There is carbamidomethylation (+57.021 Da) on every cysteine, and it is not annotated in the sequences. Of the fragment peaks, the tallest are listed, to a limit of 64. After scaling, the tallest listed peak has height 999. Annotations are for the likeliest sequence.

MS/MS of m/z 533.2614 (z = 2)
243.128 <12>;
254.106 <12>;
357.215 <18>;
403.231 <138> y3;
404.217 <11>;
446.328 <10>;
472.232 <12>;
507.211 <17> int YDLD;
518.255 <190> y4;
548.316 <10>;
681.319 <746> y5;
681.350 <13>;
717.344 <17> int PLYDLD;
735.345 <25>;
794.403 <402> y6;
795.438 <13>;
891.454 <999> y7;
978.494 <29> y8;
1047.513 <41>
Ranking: {"SSPLYDLDR": "99%"}
Chemical formula: C46H72N12O17
Monoisotopic mass: 1064.5138 Da
Mass error: -5.2 ppm
Bonds covered: 6 of 8
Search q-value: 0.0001
Source protein: TonB-dependent receptor (CCNA_02048, A0A0H3C9P0)
Protein's organism: Caulobacter vibrioides
Measured neutral mass: 1064.508 Da
Order not fixed by the main ion series: L7-R9

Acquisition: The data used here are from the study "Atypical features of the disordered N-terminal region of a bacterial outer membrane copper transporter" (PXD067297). This one is from Caulobacter vibrioides NA1000. The sample: strain: NA1000; medium: PYE. Protease for the digest: trypsin. Instrument used: timsTOF Pro.